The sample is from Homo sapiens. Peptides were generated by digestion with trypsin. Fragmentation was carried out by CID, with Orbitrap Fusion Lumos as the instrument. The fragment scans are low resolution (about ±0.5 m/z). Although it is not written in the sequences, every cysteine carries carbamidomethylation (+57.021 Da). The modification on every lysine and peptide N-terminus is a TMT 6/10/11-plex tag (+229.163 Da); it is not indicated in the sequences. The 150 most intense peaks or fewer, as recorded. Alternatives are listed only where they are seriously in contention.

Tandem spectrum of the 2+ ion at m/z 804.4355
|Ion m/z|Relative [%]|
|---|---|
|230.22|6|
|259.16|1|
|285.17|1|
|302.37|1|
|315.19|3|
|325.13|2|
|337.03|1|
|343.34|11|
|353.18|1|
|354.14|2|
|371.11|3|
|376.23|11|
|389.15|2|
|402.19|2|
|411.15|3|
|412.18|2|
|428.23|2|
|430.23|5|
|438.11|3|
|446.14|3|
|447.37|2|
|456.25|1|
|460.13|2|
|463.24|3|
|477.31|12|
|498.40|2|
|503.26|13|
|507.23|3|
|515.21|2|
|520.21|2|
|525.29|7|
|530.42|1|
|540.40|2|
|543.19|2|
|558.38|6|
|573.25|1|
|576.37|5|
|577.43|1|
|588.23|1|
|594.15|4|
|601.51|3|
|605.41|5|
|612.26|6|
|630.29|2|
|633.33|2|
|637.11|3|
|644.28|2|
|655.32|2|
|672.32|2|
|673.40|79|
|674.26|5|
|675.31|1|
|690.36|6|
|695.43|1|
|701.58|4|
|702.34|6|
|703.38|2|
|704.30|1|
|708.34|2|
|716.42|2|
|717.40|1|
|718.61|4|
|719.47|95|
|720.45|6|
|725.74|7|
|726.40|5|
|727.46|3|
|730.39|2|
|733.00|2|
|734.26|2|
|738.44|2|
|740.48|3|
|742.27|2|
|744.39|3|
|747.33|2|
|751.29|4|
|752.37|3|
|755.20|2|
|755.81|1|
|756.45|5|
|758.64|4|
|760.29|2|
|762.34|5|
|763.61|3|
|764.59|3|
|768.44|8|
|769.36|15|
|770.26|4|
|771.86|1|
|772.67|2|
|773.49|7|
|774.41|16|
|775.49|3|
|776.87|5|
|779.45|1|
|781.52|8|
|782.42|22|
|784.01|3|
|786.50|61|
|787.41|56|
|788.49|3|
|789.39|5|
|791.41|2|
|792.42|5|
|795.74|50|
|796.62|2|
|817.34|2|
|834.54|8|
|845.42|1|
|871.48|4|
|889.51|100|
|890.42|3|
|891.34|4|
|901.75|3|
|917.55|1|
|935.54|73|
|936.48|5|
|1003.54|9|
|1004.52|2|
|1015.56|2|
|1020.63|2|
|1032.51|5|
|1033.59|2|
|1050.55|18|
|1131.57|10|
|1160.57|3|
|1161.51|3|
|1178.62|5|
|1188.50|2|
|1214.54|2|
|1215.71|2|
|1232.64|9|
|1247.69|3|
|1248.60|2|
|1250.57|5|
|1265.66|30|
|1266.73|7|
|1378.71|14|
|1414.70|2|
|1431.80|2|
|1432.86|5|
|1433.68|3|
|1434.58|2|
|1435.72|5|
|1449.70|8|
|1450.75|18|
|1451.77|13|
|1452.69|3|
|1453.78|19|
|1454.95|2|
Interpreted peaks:
376.23	y1
477.31	y2
605.41	y3
719.47	y4
834.54	y5
935.54	y6
1050.55	y7
1178.62	y8
1265.66	y9
343.34	b1
430.23	b2
558.38	b3
673.40	b4
774.41	b5
889.51	b6
1003.54	b7
1131.57	b8
1232.64	b9
1032.51	y7-18
1160.57	y8-18
1247.69	y9-18
655.32	b4-18
756.45	b5-18
871.48	b6-18
795.74	precursor-18(2+)
674.26	b4 13C
720.45	y4 13C
775.49	b5 13C
890.42	b6 13C
936.48	y6 13C
1004.52	b7 13C
1266.73	y9 13C
Ranking: {"LSQDTDNQTK": "99%"}
Elemental formula: C61[13C]8H116N16[15N]2O25
Precursor mass error: -0.2 ppm
Share of listed intensity explained: 53%
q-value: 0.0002
From protein: F-box only protein 9 (FBXO9, Q9UK97)
Protein positions: 341-350
Organism: Homo sapiens